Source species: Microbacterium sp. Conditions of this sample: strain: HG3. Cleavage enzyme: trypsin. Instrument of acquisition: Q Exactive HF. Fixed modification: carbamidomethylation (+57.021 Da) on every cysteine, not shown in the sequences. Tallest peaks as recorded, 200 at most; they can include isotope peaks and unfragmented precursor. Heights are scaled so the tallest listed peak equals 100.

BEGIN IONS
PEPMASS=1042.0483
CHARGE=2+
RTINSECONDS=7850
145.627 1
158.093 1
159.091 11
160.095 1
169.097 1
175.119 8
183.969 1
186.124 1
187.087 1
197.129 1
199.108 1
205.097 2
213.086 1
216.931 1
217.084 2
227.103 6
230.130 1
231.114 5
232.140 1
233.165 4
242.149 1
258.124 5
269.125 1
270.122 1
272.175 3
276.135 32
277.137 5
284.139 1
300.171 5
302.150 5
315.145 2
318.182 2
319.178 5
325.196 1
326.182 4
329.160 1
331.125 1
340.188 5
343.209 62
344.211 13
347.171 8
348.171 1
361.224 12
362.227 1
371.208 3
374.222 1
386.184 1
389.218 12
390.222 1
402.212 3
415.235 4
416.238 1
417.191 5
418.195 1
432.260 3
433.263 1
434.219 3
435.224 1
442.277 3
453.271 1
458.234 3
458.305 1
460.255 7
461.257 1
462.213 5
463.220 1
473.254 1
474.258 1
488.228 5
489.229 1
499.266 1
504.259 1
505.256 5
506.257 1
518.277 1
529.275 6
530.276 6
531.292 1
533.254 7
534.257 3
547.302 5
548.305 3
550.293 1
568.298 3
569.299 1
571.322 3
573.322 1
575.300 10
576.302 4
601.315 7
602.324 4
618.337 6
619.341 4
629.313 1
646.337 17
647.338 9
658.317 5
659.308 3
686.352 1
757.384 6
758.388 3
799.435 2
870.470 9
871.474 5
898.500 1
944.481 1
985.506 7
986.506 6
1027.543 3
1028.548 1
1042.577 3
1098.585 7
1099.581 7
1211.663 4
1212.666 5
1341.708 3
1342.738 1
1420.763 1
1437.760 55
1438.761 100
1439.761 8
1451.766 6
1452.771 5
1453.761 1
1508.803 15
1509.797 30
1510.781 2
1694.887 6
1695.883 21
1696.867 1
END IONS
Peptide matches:
- AGFIWAPEILDIVEADPAR (99%)
Modified residues: none; Chemical formula: C97H147N23O28; Monoisotopic mass: 2082.0786 Da; Precursor mass error: +1.7 ppm; Matched intensity: 56%; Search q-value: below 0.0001; Observed mass: 2082.082 Da
Marked peaks:
343.209  y3
1437.760  y13
276.135  b3
646.337  b6
1508.803  y14
344.211  y3 13C
361.224  a4
389.218  b4
159.091  imm(W)
575.300  b5
870.470  y8
647.338  b6 13C
175.119  y1
1098.585  b10
1099.581  b10 13C
985.506  b9
529.275  y5
227.103  int. PE
986.506  b9 13C
1694.887  y15
757.384  y7
618.337  a6
547.302  a5
258.124  b3-H2O
277.137  b3 13C
300.171  int. IW
340.188  int. PEI
871.474  y8 13C
658.317  y6
1212.666  y11 13C
576.302  b5 13C
619.341  a6 13C
326.182  y3-NH3
1211.663  y11
371.208  b4-H2O
458.234  y4
758.388  y7 13C
568.298  int. PEILD
548.305  a5 13C
272.175  int. IW-CO
205.097  int. GF
318.182  int. GFI
390.222  b4 13C
362.227  a4 13C
453.271  int. PEIL
504.259  int. GFIW
325.196  y3-H2O
213.086  int. DP
158.093  y1-NH3
169.097  int. AP
569.299  int. PEILD 13C
160.095  imm(W) 13C
199.108  int. PE-CO
518.277  int. FIWA